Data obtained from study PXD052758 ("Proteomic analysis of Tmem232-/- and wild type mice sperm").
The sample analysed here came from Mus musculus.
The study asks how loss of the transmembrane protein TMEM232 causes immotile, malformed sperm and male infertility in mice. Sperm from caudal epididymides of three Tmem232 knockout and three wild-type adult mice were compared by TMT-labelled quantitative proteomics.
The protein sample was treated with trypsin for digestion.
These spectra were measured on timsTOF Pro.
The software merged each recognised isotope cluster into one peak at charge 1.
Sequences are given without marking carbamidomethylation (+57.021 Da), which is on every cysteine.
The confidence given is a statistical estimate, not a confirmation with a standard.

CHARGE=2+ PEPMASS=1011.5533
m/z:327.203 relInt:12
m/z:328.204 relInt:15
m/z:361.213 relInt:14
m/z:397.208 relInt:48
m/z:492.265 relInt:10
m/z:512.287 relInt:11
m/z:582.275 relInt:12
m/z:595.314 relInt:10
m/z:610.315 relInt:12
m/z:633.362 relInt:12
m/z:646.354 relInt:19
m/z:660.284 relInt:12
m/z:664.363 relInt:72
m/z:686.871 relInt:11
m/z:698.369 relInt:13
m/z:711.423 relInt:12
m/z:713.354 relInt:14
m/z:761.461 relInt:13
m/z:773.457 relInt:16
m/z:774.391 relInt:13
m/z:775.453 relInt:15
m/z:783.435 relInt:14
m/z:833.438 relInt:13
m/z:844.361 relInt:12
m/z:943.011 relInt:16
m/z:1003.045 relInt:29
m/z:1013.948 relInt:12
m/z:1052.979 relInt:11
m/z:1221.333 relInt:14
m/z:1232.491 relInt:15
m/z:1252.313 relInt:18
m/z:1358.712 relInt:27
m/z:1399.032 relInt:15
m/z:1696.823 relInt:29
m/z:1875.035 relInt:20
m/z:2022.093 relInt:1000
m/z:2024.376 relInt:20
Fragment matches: y3 +SYK at 397.208, y6 +PGI at 664.363, y16 at 1875.035, b11 at 1358.712, y6-18 at 646.354, p-17^2 at 1003.045, p at 2022.093
Peptide: FLVFPRPVCLEPGISYK
Confidence in the match: about even, 60%